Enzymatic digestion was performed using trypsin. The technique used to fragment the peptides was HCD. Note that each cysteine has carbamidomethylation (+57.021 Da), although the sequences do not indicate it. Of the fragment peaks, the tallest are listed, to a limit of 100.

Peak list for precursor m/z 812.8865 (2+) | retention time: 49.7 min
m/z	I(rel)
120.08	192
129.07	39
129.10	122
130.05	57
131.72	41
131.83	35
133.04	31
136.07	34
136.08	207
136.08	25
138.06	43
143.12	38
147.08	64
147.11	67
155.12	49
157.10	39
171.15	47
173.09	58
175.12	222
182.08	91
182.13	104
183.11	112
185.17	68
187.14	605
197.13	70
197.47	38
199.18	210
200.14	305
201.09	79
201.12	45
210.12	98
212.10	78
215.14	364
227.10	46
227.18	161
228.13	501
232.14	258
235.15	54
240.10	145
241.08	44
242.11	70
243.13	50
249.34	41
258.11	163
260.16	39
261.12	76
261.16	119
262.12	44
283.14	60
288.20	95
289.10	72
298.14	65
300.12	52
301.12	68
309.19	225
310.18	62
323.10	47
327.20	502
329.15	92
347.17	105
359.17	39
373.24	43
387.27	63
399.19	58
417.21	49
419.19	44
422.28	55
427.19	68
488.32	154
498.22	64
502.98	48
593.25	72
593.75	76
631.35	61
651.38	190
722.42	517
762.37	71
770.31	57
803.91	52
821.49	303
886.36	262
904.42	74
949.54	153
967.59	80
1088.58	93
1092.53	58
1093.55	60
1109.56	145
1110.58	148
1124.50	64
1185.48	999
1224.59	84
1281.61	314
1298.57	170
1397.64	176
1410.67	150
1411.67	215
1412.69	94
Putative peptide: QVVIPSDFGYGDDGR
Conf.: very high, 99%
Molecular formula: C71H105N19O25; Theoretical neutral mass: 1623.7529 Da; Precursor error: +3.4 ppm; Share of listed intensity explained: 37%; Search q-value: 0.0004; Neutral mass: 1623.758 Da; Order taken from the database: Q1-V2, P5-D7, F8-D12
Fragment assignments: 175.12 [y1], 232.14 [y2], 347.17 [y3], 886.36 [y8], 1185.48 [y11], 593.25 [y11++], 1298.57 [y12], 1397.64 [y13], 228.13 [b2], 327.20 [b3], 210.12 [b2-H2O], 309.19 [b3-H2O], 310.18 [b3-NH3], 422.28 [b4-H2O], 200.14 [a2], 300.12 [int PSD], 120.08 [Imm-F], 136.08 [Imm-Y], 593.75 [y11++ isotope]